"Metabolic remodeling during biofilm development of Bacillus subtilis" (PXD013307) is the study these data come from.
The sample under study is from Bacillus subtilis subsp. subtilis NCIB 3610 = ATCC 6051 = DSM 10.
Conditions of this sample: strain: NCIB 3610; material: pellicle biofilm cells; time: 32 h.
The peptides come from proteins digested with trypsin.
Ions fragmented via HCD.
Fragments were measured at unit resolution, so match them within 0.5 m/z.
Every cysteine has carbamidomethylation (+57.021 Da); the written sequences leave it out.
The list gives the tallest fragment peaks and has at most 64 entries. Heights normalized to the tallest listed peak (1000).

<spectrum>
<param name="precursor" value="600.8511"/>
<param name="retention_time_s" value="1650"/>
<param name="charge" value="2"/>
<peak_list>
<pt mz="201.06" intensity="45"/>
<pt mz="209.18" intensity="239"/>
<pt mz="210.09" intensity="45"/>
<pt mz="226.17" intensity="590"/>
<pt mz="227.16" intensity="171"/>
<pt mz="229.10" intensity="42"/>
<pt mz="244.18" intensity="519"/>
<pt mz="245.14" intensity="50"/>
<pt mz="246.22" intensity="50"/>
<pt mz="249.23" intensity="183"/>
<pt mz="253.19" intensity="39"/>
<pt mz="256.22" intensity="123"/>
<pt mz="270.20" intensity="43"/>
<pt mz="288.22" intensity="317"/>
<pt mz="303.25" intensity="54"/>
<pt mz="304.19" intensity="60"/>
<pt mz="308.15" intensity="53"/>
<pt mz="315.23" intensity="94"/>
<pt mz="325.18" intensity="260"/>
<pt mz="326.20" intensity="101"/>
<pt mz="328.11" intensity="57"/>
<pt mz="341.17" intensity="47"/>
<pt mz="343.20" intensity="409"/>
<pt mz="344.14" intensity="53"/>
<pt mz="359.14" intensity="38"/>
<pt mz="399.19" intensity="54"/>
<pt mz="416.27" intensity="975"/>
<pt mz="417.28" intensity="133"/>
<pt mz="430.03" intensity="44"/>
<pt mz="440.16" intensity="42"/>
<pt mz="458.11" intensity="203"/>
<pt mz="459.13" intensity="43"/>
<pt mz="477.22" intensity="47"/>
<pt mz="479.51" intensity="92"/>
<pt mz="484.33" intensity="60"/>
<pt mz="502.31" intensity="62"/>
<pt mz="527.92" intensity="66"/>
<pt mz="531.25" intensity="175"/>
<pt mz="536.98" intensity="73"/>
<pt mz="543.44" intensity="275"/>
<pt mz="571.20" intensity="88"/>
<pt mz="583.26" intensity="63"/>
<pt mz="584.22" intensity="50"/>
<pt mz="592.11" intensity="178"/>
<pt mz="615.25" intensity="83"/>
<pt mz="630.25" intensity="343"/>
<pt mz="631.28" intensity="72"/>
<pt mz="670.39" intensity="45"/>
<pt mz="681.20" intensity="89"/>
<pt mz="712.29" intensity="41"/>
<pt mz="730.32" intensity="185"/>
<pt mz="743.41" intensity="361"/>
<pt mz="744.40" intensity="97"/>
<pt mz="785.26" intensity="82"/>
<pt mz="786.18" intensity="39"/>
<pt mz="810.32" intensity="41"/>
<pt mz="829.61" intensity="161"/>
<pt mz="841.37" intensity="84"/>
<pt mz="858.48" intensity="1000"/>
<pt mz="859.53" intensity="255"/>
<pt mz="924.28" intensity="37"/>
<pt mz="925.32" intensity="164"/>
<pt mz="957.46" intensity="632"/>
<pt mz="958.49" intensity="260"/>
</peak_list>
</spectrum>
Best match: DKVDIVDLRK
Match confidence: 99%
PTMs: none | Bonds covered: 8 of 9 | Taxon: Bacillus subtilis | Neutral mass: 1199.688 Da | Residues the ladder does not order: R9-K10
Marked peaks: 226.17 [b2-H2O]; 244.18 [b2]; 303.25 [y2]; 315.23 [a3]; 325.18 [b3-H2O]; 343.20 [b3]; 399.19 [y3-NH3]; 416.27 [y3]; 417.28 [y3 isotope]; 440.16 [b4-H2O]; 458.11 [b4]; 459.13 [b4 isotope]; 479.51 [y8++]; 531.25 [y4]; 543.44 [y9++]; 571.20 [b5]; 592.11 [p-H2O++]; 630.25 [y5]; 631.28 [y5 isotope]; 670.39 [b6]; 743.41 [y6]; 744.40 [y6 isotope]; 785.26 [b7]; 786.18 [b7 isotope]; 841.37 [y7-NH3]; 858.48 [y7]; 859.53 [y7 isotope]; 957.46 [y8]; 958.49 [y8 isotope]